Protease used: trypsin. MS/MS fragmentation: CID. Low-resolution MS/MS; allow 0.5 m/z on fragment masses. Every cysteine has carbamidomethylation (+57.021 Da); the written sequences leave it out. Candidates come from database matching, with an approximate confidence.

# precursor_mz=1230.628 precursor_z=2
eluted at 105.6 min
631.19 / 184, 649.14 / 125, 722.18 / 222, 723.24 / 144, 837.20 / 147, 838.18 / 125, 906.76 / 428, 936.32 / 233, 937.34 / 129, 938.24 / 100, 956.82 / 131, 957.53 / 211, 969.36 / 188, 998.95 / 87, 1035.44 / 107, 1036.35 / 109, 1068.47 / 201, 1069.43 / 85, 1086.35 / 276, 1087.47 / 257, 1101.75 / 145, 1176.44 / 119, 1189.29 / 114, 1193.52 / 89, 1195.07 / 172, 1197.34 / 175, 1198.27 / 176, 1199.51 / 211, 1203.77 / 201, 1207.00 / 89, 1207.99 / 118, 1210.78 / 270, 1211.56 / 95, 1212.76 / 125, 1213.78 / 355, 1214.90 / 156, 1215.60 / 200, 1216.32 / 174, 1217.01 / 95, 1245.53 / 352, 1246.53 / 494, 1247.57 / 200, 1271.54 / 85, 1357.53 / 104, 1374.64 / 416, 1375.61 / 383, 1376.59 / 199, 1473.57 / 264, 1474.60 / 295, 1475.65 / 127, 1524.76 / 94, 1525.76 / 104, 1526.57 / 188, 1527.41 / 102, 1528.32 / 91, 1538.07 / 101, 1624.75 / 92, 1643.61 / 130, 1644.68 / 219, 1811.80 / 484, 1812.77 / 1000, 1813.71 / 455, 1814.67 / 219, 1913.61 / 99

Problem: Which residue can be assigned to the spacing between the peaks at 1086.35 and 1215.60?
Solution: Taking the difference yields 129.25, in agreement with glutamate (E), residue mass 129.04.

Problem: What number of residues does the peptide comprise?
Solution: 23 residues in total.

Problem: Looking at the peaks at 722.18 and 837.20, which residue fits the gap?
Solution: Gap: 115.02 | Match: aspartate (D) | Residue mass: 115.03

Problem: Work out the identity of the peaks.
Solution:
631.19	b(6)-H2O
649.14	b(6)
722.18	y(6)
837.20	y(7)
906.76	y(17)++
936.32	y(8)
937.34	y(8) isotope
956.82	y(18)++
969.36	b(10)-H2O
1035.44	y(9)
1068.47	b(11)-H2O
1069.43	b(11)-H2O isotope
1086.35	b(11)
1197.34	b(12)-H2O
1215.60	b(12)
1245.53	y(11)
1357.53	y(12)-NH3
1374.64	y(12)
1375.61	y(12) isotope
1473.57	y(13)
1474.60	y(13) isotope
1524.76	b(15)
1525.76	b(15) isotope
1643.61	y(15)
1811.80	y(17)

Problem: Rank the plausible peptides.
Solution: GDDFLTPAGLVEPLVVDFGNAWK
Conf.: 99%